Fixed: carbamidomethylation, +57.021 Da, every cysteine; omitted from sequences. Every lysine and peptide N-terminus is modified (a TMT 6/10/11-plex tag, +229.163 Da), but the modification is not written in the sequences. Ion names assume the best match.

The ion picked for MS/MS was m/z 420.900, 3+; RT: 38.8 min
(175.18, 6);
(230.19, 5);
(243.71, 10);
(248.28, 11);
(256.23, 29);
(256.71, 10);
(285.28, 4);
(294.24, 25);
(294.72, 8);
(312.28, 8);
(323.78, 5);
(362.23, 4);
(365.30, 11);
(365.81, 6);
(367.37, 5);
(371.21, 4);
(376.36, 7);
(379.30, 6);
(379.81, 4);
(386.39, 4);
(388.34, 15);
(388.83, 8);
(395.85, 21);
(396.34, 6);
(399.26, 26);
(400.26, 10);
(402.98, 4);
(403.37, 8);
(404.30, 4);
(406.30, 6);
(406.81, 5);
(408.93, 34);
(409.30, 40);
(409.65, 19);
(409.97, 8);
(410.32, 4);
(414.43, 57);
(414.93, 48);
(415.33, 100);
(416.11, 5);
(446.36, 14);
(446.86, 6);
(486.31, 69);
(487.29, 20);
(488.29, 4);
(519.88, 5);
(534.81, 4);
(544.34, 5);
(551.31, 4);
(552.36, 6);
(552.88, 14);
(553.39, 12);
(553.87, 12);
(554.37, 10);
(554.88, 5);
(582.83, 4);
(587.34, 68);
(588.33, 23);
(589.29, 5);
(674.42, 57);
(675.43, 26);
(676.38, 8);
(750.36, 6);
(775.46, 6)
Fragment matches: 486.31 = y4, 587.34 = y5, 674.42 = b4, 414.43 = b2, 414.93 = parent-H2O+++, 256.23 = b3++, 675.43 = b4 isotope, 399.26 = y3, 294.24 = y5++ or y2-H2O, 588.33 = y5 isotope, 487.29 = y4 isotope, 388.34 = b5++, 243.71 = y4++, 312.28 = y2, 750.36 = y6, 775.46 = b5, 175.18 = y1, 396.34 = b2-H2O, 386.39 = a2
Best match: AIPYTSSHR (0.99)
Matched intensity: 51%
Protein match: Crystallin, gamma A (CRYGA, A0A452DIQ3)
Protein positions: 81-89
Taxon: Bos taurus

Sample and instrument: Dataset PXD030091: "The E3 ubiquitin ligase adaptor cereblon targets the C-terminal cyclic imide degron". Organisms in this study: Homo sapiens and Bos taurus. Experimental condition: material: eye lens; extract: tryptic peptides, high-pH reversed-phase fraction; fraction: 4. The protease used was trypsin. The instrument was Orbitrap Fusion Lumos, and the fragmentation method was CID. Fragment m/z values are accurate only to about 0.5.